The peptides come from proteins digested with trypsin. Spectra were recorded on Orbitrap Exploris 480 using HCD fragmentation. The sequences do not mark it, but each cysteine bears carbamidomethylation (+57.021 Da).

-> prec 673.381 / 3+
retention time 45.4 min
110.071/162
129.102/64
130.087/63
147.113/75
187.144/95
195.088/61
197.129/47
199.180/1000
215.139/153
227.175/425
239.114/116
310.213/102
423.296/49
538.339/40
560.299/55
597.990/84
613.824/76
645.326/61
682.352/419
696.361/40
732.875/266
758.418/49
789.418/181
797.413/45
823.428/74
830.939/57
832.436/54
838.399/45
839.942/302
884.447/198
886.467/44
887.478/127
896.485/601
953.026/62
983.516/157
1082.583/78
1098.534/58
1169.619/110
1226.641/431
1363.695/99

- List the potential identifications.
  LILTLTHGSVVSTRTYEK
Estimated confidence: 0.99
Alternatives: n/a

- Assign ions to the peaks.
  147.113 → y_1 +K
696.361 → y_5
797.413 → y_6 +T
884.447 → y_7 +S
983.516 → y_8 +V
1082.583 → y_9 +V
1169.619 → y_10 +S
1226.641 → y_11 +G
613.824 → y_11 2+
1363.695 → y_12 +H
682.352 → y_12 2+
732.875 → y_13 2+ +T
789.418 → y_14 2+ +L
839.942 → y_15 2+ +T
560.299 → y_15 3+
896.485 → y_16 2+ +L
597.990 → y_16 3+
953.026 → y_17 2+ +I
227.175 → b_2 +LI
129.102 → y_1-H2O
130.087 → y_1-NH3
830.939 → y_15-H2O 2+
887.478 → y_16-H2O 2+
423.296 → b_4-H2O
199.180 → a_2
187.144 → int(LT-CO)
195.088 → int(HG)
197.129 → int(LT-H2O)
215.139 → int(LT)
239.114 → int(TH)
110.071 → imm. H